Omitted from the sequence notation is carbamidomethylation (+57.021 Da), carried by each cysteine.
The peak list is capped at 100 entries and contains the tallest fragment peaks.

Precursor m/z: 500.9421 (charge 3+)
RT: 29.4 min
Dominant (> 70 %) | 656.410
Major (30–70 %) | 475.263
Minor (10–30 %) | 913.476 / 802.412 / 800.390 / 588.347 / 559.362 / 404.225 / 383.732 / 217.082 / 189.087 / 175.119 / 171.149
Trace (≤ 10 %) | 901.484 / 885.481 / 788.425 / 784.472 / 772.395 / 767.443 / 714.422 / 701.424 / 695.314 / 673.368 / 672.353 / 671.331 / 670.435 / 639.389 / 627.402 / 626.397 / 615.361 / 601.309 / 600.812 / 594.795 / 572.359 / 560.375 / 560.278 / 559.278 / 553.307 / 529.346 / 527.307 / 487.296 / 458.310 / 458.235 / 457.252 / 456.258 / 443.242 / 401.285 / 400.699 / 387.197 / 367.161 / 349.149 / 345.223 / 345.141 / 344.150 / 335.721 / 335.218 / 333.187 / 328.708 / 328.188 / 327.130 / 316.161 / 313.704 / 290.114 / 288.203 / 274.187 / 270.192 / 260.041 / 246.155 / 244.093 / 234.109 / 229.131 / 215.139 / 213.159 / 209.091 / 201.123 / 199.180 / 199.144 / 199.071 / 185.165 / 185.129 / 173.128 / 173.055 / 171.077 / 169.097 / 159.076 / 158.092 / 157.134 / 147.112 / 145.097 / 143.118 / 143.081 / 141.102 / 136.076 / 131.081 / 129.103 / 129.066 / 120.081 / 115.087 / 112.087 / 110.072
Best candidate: LRQGTDELLAASAR
Chance of being right: 99%
Modifications: none | Error: -0.8 ppm | Backbone bonds with an ion: 8 of 13 | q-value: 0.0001
Peak labels:
ion	m/z
y5	475.263
y1	175.119
b7	800.390
y4	404.225
y6	588.347
b8	913.476
y3	333.187
a8	885.481
y4-NH3	387.197
y5-H2O	457.252
y5-NH3	458.235
y1-NH3	158.092
y2-NH3	229.131
y7	701.424
a7	772.395
b2	270.192
y3-NH3	316.161
y2	246.155
immonium R-NH3	112.087
b7^2	400.699
Another precursor seems to contribute: TDQPGTLLR, charge 2, m/z 500.78; its peaks: b2 217.082, y2 288.203, b3 345.141, y3 401.285, y6 656.410, y7 784.472

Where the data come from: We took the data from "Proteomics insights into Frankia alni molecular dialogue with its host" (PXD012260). Sample: Frankia alni ACN14a. Sample details: strain: ACN14a. Digestion enzyme: trypsin. The spectra were recorded on Q Exactive.